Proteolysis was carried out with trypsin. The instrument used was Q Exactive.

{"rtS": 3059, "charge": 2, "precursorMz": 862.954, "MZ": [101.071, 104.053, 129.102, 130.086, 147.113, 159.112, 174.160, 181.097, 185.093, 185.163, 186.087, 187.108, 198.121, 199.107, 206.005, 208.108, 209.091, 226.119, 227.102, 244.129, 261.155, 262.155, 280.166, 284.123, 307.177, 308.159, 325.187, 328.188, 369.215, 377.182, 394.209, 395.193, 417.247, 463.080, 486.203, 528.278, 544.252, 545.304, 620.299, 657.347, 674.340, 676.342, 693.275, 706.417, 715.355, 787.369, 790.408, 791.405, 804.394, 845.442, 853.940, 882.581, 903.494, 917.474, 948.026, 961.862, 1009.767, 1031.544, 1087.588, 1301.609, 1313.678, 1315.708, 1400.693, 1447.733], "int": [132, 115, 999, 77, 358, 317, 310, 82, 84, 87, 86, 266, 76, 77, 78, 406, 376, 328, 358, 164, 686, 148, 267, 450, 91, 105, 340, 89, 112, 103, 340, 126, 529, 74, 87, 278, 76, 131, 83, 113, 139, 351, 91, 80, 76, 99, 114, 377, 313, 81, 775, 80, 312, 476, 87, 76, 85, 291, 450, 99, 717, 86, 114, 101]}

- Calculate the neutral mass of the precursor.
  The calculation (m/z − 1.00728) × 2 returns 1723.893 Da.

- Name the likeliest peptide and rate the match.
  1) QPVSPEGIIQMQGVNK	high

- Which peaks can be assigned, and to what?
  a1 (101.071), Imm-M (104.053), y1-H2O (129.102), y1-NH3 (130.086), y1 (147.113), internal VS-CO (159.112), internal SP (185.093), internal QG (186.087), internal VS (187.108), a2 (198.121), internal PE-CO (199.107), b2-H2O (208.108), b2-NH3 (209.091), b2 (226.119), internal PE (227.102), y2-NH3 (244.129), y2 (261.155), internal PEG (284.123), b3-H2O (307.177), b3-NH3 (308.159), b3 (325.187), b4-H2O (394.209), b4-NH3 (395.193), y4 (417.247), y5-NH3 (528.278), y5 (545.304), b6-H2O (620.299), y12++ (657.347), y6 (676.342), y7-NH3 (787.369), b8-H2O (790.408), y7 (804.394), precursor-H2O++ (853.940), b9-H2O (903.494), y8 (917.474), b10-H2O (1031.544), y10 (1087.588), y12 (1313.678), b14-NH3 (1447.733)

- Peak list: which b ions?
  b2 and b3.